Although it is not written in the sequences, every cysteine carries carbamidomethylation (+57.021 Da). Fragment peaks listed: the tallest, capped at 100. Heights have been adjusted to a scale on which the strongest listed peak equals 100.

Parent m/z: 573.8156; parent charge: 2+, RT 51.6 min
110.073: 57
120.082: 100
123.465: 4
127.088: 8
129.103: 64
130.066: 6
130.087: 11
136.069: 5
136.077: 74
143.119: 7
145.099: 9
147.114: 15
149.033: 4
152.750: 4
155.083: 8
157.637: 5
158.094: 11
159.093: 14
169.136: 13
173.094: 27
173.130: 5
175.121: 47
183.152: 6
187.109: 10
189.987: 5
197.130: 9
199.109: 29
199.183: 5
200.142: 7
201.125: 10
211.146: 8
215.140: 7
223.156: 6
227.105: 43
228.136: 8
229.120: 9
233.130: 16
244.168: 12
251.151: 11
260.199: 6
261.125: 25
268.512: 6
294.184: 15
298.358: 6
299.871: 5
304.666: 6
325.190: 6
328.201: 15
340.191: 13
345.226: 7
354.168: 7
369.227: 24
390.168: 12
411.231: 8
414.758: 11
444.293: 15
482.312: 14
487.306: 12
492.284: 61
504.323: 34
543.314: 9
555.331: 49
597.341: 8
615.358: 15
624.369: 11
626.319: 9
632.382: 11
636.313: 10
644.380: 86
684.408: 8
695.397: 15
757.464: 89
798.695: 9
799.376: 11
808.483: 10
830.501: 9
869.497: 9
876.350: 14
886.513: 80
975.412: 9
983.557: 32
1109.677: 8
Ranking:
* YPELAEVLGR (prob. 99%)
Mods: none
Precursor mass error: +7.5 ppm
Share of listed intensity explained: 48%
Bonds covered: 7 of 9
From protein: Disintegrin and metalloproteinase domain-containing protein 30 (ADAM30, Q9UKF2)
Species: Homo sapiens
Residues whose order the peaks leave open: A5-E6, L8-G9
Ions assigned: 136.08 -> imm. Y | 158.09 -> y1-NH3 | 175.12 -> y1 | 199.11 -> int PE-CO | 201.13 -> int EV-CO | 227.11 -> int PE | 229.12 -> int EV | 233.13 -> a2 | 261.13 -> b2 | 328.20 -> y3-NH3 | 340.19 -> int PEL | 345.23 -> y3 | 390.17 -> b3 | 444.29 -> y4 | 492.28 -> y9(2+) | 555.33 -> y5-H2O | 644.38 -> y6 | 757.46 -> y7 | 886.51 -> y8 | 983.56 -> y9

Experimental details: Taxon: Homo sapiens. Fragmentation was carried out by HCD.